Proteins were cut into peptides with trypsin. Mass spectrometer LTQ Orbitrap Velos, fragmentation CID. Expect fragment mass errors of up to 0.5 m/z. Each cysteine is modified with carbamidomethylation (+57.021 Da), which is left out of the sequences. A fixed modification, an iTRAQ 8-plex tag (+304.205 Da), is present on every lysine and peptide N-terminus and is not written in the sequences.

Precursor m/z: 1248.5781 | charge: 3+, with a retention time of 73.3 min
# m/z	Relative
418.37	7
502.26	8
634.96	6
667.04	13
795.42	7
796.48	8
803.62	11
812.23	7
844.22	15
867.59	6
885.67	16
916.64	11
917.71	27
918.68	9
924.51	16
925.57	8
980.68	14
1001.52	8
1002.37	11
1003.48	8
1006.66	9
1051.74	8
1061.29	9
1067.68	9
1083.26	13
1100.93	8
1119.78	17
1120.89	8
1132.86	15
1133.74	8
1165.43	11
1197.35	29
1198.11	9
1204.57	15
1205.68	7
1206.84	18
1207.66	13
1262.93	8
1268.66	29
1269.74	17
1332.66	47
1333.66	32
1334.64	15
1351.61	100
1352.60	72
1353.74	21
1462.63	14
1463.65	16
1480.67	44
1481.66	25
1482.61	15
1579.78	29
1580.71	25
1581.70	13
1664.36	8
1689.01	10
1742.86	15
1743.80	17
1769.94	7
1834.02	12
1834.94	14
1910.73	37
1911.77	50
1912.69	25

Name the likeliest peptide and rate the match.
#1 LCM[Oxidation]AALSHQPQEFPAYVEPTNDEICEAFR | high

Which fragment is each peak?
1351.61 (y_11) | 1352.60 (y_11 iso1) | 1911.77 (y_16 iso1) | 1332.66 (b_9) | 1480.67 (y_12) | 1910.73 (y_16) | 1333.66 (b_9 iso1) | 1197.35 (b_18++) | 1579.78 (y_13) | 917.71 (b_13++) | 1481.66 (y_12 iso1) | 1580.71 (y_13 iso1) | 1206.84 (y_20++) | 1743.80 (y_14 iso1) | 1463.65 (y_12-NH3) | 924.51 (y_7) | 1742.86 (y_14) | 1204.57 (b_8) | 844.22 (b_12++) | 1132.86 (b_17++) | 1462.63 (y_12-H2O) | 1834.94 (b_13 iso1) | 980.68 (b_6) | 1083.26 (b_16++) | 667.04 (b_9++) | 1834.02 (b_13) | 1067.68 (b_7) | 796.48 (b_4) | 1001.52 (b_15++) | 925.57 (y_7 iso1) | 418.37 (b_1) | 1205.68 (b_8 iso1) | 795.42 (y_6) | 867.59 (b_5)

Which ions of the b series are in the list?
b1, b4, b5, b6, b7, b8, b9, b12, b13, b15, b16, b17 and b18.

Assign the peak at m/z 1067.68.
m/z 1067.68: b_7, the first 7 residues (LCMAALS), charge 1+.

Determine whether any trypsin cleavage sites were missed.
No site was missed.